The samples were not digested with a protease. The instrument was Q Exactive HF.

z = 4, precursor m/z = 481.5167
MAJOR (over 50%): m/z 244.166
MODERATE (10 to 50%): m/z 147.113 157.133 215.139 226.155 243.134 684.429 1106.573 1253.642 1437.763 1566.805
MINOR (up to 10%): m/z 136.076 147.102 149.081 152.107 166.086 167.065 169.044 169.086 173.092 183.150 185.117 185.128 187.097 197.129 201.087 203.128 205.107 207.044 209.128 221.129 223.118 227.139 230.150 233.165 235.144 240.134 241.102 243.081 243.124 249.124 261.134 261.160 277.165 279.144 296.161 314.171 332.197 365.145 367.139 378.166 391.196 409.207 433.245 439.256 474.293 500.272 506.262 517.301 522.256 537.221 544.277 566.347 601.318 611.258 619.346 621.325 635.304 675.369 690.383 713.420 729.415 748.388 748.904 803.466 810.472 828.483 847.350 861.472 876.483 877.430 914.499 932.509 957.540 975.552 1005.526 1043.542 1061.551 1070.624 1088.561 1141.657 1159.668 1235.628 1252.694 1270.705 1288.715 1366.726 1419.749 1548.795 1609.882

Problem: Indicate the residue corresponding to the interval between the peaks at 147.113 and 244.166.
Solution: Between the peaks lies a gap of 97.053, matching proline (P), for which the residue mass is 97.053.

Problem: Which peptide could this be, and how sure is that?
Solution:
1. LEALFTKELEKVYDPK [0.99]

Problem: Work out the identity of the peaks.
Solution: 244.17: y2, 215.14: a2, 243.13: b2, 226.16: y2-H2O, 147.11: y1, 136.08: imm. Y, 314.17: b3, 932.51: b8, 506.26: int FTKE, 378.17: int VYD, 803.47: b7, 914.50: b8-H2O, 433.25: int ALFT, 621.33: y5, 227.14: y2-NH3, 522.26: y4, 296.16: b3-H2O, 332.20: int ALF, 748.90: y12 2+, 500.27: int KELE, 675.37: b6, 1609.88: y13

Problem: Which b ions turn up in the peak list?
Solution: b2, b3, b6, b7 and b8.

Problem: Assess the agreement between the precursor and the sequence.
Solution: Calculated m/z 481.5173 implies an error of -1.2 ppm.

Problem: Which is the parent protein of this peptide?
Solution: Nucleobindin-1 (NUCB1, Q02818, Homo sapiens), residues 265 to 280 (not unique: other genes encoding it, 1).

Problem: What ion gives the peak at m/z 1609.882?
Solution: m/z: 1609.882 | Ion: y13 | Description: the last 13 residues (LFTKELEKVYDPK), charge 1+